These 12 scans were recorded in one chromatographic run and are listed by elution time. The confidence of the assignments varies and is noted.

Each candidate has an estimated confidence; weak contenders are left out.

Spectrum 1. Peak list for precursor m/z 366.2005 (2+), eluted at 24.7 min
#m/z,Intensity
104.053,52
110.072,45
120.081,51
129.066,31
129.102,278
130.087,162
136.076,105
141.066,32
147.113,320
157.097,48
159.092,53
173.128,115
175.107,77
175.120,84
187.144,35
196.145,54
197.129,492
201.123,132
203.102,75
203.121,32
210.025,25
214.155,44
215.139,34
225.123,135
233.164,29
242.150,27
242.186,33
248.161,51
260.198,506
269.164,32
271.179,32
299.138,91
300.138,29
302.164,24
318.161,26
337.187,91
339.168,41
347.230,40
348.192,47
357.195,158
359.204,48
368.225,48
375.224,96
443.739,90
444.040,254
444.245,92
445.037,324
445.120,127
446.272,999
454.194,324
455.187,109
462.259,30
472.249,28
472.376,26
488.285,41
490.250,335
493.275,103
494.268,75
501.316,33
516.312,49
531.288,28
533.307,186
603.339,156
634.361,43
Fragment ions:
175.107,y2
375.224,y4
490.250,y5
603.339,y6
242.150,b2
157.097,y2-H2O
225.123,b2-NH3
339.168,b3-H2O
214.155,a2
357.195,precursor-H2O^2
First choice: QLDSIVG
Posterior probability: 0.55
Other possibilities: none found

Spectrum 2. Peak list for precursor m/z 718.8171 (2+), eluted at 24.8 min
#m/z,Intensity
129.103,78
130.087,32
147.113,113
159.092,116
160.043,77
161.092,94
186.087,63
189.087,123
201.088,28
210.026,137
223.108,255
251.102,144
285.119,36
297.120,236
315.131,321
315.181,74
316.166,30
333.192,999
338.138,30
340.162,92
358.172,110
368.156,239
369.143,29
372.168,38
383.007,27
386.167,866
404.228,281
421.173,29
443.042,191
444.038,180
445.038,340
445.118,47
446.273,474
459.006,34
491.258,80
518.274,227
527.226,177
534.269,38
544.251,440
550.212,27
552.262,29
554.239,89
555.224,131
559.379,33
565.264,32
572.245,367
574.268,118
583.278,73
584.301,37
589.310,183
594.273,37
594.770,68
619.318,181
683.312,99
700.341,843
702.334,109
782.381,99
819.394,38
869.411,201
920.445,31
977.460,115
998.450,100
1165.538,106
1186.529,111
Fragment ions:
404.228,y3
491.258,y4
619.318,y6
782.381,y7
869.411,y8
998.450,y9
1186.529,y11
251.102,b2
338.138,b3
421.173,b4-H2O
550.212,b5-H2O
223.108,a2
First choice: SYSTESYGASQTR
Posterior probability: 0.99
Other possibilities: none found
Backbone bonds with an ion: 8 of 12

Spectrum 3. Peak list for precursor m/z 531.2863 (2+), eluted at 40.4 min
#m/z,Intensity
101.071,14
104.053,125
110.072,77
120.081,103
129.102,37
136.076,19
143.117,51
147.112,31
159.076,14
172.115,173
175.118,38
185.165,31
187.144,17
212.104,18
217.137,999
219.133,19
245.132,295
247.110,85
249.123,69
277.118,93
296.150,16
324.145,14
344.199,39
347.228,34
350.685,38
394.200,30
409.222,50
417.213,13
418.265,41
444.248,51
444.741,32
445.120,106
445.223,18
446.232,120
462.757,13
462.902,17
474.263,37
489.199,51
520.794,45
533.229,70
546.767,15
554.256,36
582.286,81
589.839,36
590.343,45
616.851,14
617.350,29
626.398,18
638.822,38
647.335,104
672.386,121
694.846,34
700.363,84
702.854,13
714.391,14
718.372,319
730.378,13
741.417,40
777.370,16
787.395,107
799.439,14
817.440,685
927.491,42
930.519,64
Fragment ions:
147.112,y1
347.228,y3
418.265,y4
647.335,y6
718.372,y7
817.440,y8
409.222,y8^2
930.519,y9
245.132,b2
344.199,b3
129.102,y1-H2O
700.363,y7-H2O
350.685,y7-H2O^2
217.137,a2
104.053,immonium M
First choice: MIVANDATVK
Posterior probability: 0.99
Other possibilities: none found
Backbone bonds with an ion: 7 of 9 | Peptide ends: one end was not made by the enzyme

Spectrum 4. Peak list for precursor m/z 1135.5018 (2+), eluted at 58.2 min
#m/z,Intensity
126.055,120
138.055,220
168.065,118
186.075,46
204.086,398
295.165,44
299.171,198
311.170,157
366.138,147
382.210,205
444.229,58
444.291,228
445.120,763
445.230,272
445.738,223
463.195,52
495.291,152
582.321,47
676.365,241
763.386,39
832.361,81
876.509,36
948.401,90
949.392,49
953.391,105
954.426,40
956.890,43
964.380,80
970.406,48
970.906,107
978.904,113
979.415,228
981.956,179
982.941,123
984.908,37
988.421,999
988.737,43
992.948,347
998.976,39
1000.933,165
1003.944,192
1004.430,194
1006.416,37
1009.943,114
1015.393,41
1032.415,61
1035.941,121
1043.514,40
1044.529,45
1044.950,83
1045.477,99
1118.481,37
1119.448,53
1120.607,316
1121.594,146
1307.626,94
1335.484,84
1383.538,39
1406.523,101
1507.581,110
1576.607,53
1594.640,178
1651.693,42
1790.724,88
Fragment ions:
295.165,y2
676.365,y6
763.386,y7
1032.415,b9
1119.448,b10
1507.581,b14
1594.640,b15
1790.724,b17
988.421,b19^2
1044.950,b20^2
1015.393,b9-NH3
1576.607,b15-H2O
979.415,b19-H2O^2
1035.941,b20-H2O^2
299.171,int. NAI
311.170,int. PVN
382.210,int. PVNA
495.291,int. PVNAI
First choice: DKEETEGNESSEATSPVNAIY
Posterior probability: 0.90
Other possibilities: none found
Backbone bonds with an ion: 7 of 20 | Peptide ends: one end was not made by the enzyme

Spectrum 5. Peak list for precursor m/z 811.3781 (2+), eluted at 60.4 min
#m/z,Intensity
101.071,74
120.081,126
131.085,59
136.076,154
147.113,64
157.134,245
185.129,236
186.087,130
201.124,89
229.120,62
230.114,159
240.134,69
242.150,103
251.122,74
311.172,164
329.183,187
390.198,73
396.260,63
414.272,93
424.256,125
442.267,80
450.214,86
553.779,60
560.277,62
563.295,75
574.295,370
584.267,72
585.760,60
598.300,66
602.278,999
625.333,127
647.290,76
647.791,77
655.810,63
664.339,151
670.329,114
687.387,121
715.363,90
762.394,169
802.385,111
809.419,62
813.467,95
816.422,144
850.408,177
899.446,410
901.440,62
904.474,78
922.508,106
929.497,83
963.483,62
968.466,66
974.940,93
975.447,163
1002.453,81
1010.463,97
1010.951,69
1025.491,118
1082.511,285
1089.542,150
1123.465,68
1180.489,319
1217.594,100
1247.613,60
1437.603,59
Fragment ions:
147.113,y1
390.198,y3
602.278,y5
715.363,y6
899.446,y8
1123.465,y10
1180.489,y11
647.290,y12^2
185.129,b2
242.150,b3
329.183,b4
442.267,b5
584.267,y5-H2O
968.466,y9-H3PO4
1025.491,y10-H3PO4
1082.511,y11-H3PO4
598.300,y12-H3PO4^2
670.329,y14-H3PO4^2
311.172,b4-H2O
424.256,b5-H2O
625.333,b8-H3PO4
809.419,b10-H3PO4
922.508,b11-H3PO4
157.134,a2
414.272,a5
762.394,precursor-H3PO4^2
201.124,int. SL
101.071,immonium Q
647.791,y12^2 M+1
First choice: ALGSLGGS[Phospho]PSLPDQDK
Posterior probability: 0.98
Other possibilities: none found
Backbone bonds with an ion: 10 of 15

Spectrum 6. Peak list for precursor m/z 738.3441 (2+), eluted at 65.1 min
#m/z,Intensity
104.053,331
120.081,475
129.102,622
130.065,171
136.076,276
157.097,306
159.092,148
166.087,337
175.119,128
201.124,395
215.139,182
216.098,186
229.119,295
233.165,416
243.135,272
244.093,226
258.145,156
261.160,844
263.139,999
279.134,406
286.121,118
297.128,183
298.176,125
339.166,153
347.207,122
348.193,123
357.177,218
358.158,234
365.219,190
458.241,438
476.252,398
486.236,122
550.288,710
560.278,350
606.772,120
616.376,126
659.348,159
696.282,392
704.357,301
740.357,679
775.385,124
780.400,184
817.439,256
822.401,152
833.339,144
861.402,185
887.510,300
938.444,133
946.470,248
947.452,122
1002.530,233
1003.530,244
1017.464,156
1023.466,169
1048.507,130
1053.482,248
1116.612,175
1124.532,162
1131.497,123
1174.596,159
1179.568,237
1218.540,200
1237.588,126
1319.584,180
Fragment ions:
166.087,y1
297.128,y2
696.282,y6
833.339,y7
1017.464,y9
1131.497,y10
1218.540,y11
1319.584,y12
157.097,b2
258.145,b3
780.400,b8
1048.507,b11
1179.568,b12
129.102,a2
104.053,immonium M
120.081,immonium F
First choice: GVTSNALHPGNMMF
Posterior probability: 0.99
Other possibilities: none found
Backbone bonds with an ion: 9 of 13 | Peptide ends: one end was not made by the enzyme

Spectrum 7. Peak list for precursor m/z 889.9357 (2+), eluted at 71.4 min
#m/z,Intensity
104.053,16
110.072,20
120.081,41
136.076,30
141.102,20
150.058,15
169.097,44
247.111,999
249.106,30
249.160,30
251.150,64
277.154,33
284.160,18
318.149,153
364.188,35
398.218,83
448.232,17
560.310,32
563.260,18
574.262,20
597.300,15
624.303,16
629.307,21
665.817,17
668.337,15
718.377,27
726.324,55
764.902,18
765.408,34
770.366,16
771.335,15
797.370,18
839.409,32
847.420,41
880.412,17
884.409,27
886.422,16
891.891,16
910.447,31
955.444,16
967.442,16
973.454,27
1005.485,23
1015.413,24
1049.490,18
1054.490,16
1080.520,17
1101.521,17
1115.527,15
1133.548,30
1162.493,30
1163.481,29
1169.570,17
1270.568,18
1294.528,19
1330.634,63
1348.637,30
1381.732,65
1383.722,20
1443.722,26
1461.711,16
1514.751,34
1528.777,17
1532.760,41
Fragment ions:
150.058,y1
247.111,y2
318.149,y3
277.154,b2
364.188,b3
560.310,b5
718.377,b7
847.420,b8
1005.485,b10
1133.548,b11
1348.637,b14
1461.711,b15
1532.760,b16
1115.527,b11-H2O
1330.634,b14-H2O
1443.722,b15-H2O
1514.751,b16-H2O
249.160,a2
141.102,int. AP-CO
169.097,int. AP
284.160,int. SPV
104.053,immonium M
136.076,immonium Y
First choice: YLSPVSAEGTQGGTIAPM
Posterior probability: 0.99
Other possibilities: none found
Backbone bonds with an ion: 11 of 17 | Peptide ends: one end was not made by the enzyme

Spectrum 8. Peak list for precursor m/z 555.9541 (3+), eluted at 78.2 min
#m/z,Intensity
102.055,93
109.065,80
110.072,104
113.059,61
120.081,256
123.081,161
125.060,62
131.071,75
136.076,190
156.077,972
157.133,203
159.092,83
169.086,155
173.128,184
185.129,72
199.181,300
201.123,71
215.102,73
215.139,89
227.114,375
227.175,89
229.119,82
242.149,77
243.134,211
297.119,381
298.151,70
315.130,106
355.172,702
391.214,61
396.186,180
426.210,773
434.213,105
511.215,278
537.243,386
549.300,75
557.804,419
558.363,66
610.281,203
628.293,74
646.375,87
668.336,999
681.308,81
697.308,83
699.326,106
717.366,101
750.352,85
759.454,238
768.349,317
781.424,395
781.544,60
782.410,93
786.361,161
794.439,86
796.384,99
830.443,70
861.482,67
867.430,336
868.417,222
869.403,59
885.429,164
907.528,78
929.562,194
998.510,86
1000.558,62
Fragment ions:
156.077,y1
227.114,y2
298.151,y3
355.172,y4
426.210,y5
668.336,y7
781.424,y8
391.214,y8^2
315.130,b3
628.293,b6
699.326,b7
786.361,b8
885.429,b9
998.510,b10
537.243,y6-H2O
297.119,b3-H2O
396.186,b4-H2O
511.215,b5-H2O
610.281,b6-H2O
768.349,b8-H2O
102.055,a1
199.181,int. LL-CO
215.102,int. VD
215.139,int. LE-CO
227.175,int. LL
243.134,int. LE
110.072,immonium H
First choice: EGQVDVASVLLEAGAAH
Posterior probability: 0.99
Other possibilities: none found
Backbone bonds with an ion: 11 of 16 | Peptide ends: one end was not made by the enzyme

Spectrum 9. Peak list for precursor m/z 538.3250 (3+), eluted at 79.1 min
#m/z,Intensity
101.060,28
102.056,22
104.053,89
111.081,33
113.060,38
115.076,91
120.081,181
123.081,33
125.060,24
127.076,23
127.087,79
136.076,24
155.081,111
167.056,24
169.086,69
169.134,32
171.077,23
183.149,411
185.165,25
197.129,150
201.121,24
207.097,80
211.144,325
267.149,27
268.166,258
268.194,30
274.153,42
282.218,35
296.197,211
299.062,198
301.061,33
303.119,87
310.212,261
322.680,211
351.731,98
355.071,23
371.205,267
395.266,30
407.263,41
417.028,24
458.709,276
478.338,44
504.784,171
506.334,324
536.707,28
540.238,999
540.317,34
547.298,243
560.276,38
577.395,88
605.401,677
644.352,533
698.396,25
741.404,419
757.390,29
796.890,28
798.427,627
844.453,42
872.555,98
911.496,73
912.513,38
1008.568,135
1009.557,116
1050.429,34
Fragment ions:
547.298,y5
274.153,y5^2
644.352,y6
322.680,y6^2
741.404,y7
371.205,y7^2
798.427,y8
1008.568,y10
504.784,y10^2
211.144,b2
310.212,b3
407.263,b4
506.334,b5
605.401,b6
872.555,b9
183.149,a2
282.218,a3
478.338,a5
127.087,int. GP-CO
155.081,int. GP
169.134,int. VP-CO
197.129,int. VP
268.166,int. PIG
296.197,int. VPV
395.266,int. VPVV
120.081,immonium F
First choice: PIVPVVPIGPPPAGFR
Posterior probability: 0.99
Other possibilities: none found
Backbone bonds with an ion: 9 of 15 | Peptide ends: one end was not made by the enzyme

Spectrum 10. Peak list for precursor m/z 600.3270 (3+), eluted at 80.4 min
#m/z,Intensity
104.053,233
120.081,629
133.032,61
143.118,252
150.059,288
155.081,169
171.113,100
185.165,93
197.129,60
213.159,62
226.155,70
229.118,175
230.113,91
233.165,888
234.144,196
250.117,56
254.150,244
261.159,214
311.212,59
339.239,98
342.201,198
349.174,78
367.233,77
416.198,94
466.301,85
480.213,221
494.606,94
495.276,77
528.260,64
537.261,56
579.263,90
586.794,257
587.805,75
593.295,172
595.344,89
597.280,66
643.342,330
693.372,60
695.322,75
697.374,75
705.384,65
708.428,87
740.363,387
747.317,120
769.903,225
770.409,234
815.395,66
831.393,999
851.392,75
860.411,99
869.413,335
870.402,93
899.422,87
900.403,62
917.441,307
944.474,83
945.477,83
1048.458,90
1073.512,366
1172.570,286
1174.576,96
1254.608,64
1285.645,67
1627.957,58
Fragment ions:
597.280,y5
831.393,y7
416.198,y7^2
944.474,y8
1073.512,y9
537.261,y9^2
1172.570,y10
586.794,y10^2
643.342,y11^2
769.903,y14^2
261.159,b2
579.263,y5-H2O
528.260,y9-H2O^2
233.165,a2
143.118,int. LG-CO
155.081,int. GP
171.113,int. LG
185.165,int. VI-CO
197.129,int. PV
213.159,int. VI
229.118,int. VE
254.150,int. GPV
342.201,int. IVE
367.233,int. LGPV
104.053,immonium M
120.081,immonium F
770.409,y14^2 M+1
945.477,y8 M+1
First choice: FLGPVIVEIPHFGSMR
Posterior probability: 0.90
Other possibilities: none found
Backbone bonds with an ion: 7 of 15 | Peptide ends: one end was not made by the enzyme

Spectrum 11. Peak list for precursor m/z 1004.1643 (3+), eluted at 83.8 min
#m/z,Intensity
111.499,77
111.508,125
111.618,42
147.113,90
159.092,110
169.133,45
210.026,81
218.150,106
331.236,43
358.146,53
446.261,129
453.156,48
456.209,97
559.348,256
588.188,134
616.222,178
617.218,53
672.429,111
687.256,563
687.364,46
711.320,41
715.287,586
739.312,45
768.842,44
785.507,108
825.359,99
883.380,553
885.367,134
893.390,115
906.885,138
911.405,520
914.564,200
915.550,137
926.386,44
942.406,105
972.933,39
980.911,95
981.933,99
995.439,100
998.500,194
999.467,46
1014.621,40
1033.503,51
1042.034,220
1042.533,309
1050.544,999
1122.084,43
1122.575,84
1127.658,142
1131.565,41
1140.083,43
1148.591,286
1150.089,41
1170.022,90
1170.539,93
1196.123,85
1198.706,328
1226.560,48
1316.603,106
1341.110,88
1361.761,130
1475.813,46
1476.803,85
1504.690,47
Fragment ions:
147.113,y1
218.150,y2
331.236,y3
446.261,y4
559.348,y5
672.429,y6
785.507,y7
914.564,y8
1127.658,y10
1198.706,y11
1361.761,y12
1475.813,y13
1050.544,y20^2
1148.591,y22^2
453.156,b4
616.222,b5
715.287,b6
358.146,b6^2
911.405,b8
456.209,b8^2
711.320,b14^2
825.359,b16^2
906.885,b17^2
942.406,b18^2
1170.022,b22^2
1226.560,b23^2
1042.034,y20-NH3^2
1140.083,y22-NH3^2
893.390,b8-H2O
998.500,precursor-NH3^3
1042.533,y20-NH3^2 M+1
First choice: M[Oxidation]AD[Dehydrated]HYVPVPGGANNNNYANVELILDIAK
Posterior probability: 0.85
Other possibilities: none found
Backbone bonds with an ion: 17 of 27

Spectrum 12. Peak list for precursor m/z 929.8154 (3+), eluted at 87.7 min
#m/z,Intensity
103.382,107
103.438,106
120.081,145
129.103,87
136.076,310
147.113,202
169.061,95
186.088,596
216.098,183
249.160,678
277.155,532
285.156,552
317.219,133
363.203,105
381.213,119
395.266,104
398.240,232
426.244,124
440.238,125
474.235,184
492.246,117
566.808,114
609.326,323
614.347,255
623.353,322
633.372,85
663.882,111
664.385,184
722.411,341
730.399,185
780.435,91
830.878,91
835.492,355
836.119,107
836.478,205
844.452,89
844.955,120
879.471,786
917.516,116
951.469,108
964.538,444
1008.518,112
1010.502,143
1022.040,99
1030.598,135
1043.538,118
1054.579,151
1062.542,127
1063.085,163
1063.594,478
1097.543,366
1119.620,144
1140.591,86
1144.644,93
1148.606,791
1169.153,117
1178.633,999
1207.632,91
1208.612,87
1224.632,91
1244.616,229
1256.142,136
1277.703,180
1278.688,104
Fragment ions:
147.113,y1
426.244,y4
879.471,y8
440.238,y8^2
1010.502,y9
1097.543,y10
1244.616,y11
951.469,y17^2
1043.538,y19^2
1148.606,y21^2
1256.142,y23^2
277.155,b2
492.246,b4
129.103,y1-H2O
474.235,b4-H2O
249.160,a2
395.266,int. PIAI
120.081,immonium F
136.076,immonium Y
First choice: IYSQPIAILQTSDLFSMPDQLHAAK
Posterior probability: 0.90
Other possibilities: none found
Backbone bonds with an ion: 10 of 24 | Peptide ends: one end was not made by the enzyme

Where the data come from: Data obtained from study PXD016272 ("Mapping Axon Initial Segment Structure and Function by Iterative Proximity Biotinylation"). The sample originates from Rattus norvegicus. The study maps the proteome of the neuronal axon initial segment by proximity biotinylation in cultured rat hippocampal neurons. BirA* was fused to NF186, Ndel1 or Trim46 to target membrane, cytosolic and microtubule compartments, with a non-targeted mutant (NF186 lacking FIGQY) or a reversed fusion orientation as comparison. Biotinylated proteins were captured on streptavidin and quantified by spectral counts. Conditions of this sample: strain: Sprague-Dawley; material: primary hippocampal neurons; extract: streptavidin pull-down of biotinylated proteins. Digestion protease: trypsin. Precursor fragmentation: HCD.